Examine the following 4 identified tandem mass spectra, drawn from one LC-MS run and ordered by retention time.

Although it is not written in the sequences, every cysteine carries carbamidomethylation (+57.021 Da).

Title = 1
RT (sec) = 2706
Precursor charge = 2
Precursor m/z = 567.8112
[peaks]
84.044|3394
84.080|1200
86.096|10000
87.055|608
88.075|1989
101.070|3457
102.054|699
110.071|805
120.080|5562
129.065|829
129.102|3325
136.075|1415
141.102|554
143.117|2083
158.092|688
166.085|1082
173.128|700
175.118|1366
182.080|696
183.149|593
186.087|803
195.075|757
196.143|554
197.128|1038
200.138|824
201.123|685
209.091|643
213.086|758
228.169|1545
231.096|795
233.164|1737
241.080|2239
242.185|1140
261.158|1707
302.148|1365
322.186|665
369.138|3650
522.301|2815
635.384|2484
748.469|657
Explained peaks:
  175.118 y1 +R
  322.186 y2 +F
  522.301 y4 +SL
  635.384 y5 +I
  748.469 y6 +I
  158.092 y1-NH3
  241.080 b2-H2O
  369.138 b3-H2O
  102.054 a1
  231.096 a2
  173.128 internal IS-CO
  201.123 internal IS
  233.164 internal LF-CO
  261.158 internal LF
  84.044 imm. E-H2O
  86.096 imm. L/I
  101.070 imm. Q
  120.080 imm. F
Peptide candidates:
* EEQIISLFR - very strong, 99%
PTMs: none
Chemical formula: C51H83N13O16
Monoisotopic mass: 1133.6081 Da
Error: -0.2 ppm
Backbone bonds with an ion: 5 of 8
Precursor neutral mass: 1133.608 Da
Order not fixed by the main ion series: E1-Q3, S6-L7

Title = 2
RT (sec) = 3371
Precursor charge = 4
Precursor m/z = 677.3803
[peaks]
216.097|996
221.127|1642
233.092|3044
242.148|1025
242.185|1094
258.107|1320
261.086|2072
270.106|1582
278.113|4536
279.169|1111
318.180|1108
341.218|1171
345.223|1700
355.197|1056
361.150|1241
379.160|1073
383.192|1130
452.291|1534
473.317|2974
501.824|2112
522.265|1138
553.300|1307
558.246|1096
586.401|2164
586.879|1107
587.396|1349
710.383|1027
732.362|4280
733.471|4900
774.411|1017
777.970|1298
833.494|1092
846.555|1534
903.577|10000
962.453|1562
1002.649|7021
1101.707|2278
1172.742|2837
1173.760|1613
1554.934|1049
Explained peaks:
  345.223 y3 +IGR
  473.317 y4 +K
  586.401 y5 +L
  733.471 y6 +F
  846.555 y7 +I
  903.577 y8 +G
  452.291 y8^2
  1002.649 y9 +V
  501.824 y9^2
  1101.707 y10 +V
  1172.742 y11 +A
  586.879 y11^2
  1554.934 y15
  777.970 y15^2
  278.113 b2 +YN
  379.160 b3 +T
  833.494 y16-NH3^2
  261.086 b2-NH3
  361.150 b3-H2O
  216.097 internal NT
  242.148 internal GIA
  242.185 internal LK
  258.107 internal GEA
  270.106 internal PDG
  318.180 internal GIF
  341.218 internal GIAV
  383.192 internal PDGI
  553.300 internal PDGIAV
Peptide candidates:
* YNTFGEALKQPDGIAVVGIFLKIGR - very strong, 99%
PTMs: none
Chemical formula: C126H200N32O34
Monoisotopic mass: 2705.4905 Da
Error: +0.6 ppm
Backbone bonds with an ion: 12 of 24
Precursor neutral mass: 2705.492 Da
Order not fixed by the main ion series: Y1-N2, F4-Q10, P11-I14, I23-R25

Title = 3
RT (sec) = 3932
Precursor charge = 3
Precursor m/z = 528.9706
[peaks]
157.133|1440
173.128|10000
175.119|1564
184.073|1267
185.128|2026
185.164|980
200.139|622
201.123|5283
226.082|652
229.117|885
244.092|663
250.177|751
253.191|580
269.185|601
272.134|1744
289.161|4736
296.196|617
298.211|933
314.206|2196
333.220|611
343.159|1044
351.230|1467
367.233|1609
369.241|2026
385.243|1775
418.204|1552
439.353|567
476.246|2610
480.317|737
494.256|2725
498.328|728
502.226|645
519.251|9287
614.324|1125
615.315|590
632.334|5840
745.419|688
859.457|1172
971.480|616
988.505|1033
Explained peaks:
  175.119 y1 +R
  289.161 y2 +N
  418.204 y3 +E
  519.251 y4 +T
  632.334 y5 +L
  745.419 y6 +L
  859.457 y7 +N
  988.505 y8 +E
  201.123 b2 +SL
  314.206 b3 +L
  385.243 b4 +A
  498.328 b5 +I
  272.134 y2-NH3
  502.226 y4-NH3
  614.324 y5-H2O
  971.480 y8-NH3
  296.196 b3-H2O
  367.233 b4-H2O
  480.317 b5-H2O
  173.128 a2
  157.133 internal LA-CO
  185.128 internal LA
  226.082 internal EN-H2O
  229.117 internal VE
  244.092 internal EN
  298.211 internal LLA
  343.159 internal VEN
Peptide candidates:
* SLLAIVENLLTENR - very strong, 99%
PTMs: none
Chemical formula: C69H121N19O23
Monoisotopic mass: 1583.8883 Da
Error: +1.1 ppm
Backbone bonds with an ion: 12 of 13
Precursor neutral mass: 1583.890 Da
Order not fixed by the main ion series: S1-L2

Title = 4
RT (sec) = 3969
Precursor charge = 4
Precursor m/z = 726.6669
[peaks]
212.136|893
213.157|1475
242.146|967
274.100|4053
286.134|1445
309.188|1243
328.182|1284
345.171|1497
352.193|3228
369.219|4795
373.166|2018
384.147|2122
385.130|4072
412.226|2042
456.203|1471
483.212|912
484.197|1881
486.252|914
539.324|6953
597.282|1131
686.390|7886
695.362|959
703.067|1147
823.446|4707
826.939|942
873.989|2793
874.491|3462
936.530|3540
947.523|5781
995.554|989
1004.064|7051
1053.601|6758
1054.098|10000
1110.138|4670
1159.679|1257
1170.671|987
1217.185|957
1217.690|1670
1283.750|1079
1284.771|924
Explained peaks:
  369.219 y3 +PPR
  539.324 y5 +GL
  686.390 y6 +F
  823.446 y7 +H
  412.226 y7^2
  936.530 y8 +L
  873.989 y15^2
  947.523 y16^2 +F
  1004.064 y17^2 +L
  1053.601 y18^2 +V
  1110.138 y19^2 +I
  1159.679 y20^2 +V
  1217.185 y21^2 +D
  352.193 y3-NH3
  995.554 y17-NH3^2
  213.157 internal VI
  242.146 internal LQ
  274.100 internal SAD
  286.134 internal ADV
  328.182 internal DVI
  373.166 internal SADV
  874.491 y15^2 isotope
  1054.098 y18^2 isotope
  1217.690 y21^2 isotope
Peptide candidates:
* ALQSADVIVLFGARLNWILHFGLPPR - strong, 90%
PTMs: none
Chemical formula: C138H215N37O32
Monoisotopic mass: 2902.6334 Da
Error: +1.8 ppm
Backbone bonds with an ion: 12 of 25
Precursor neutral mass: 2902.638 Da
Order not fixed by the main ion series: A1-A5, G12-I18, G22-L23, P24-R26

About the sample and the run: Conditions of this sample: genotype: wild type. Cleaved with trypsin. The fragmentation method was HCD.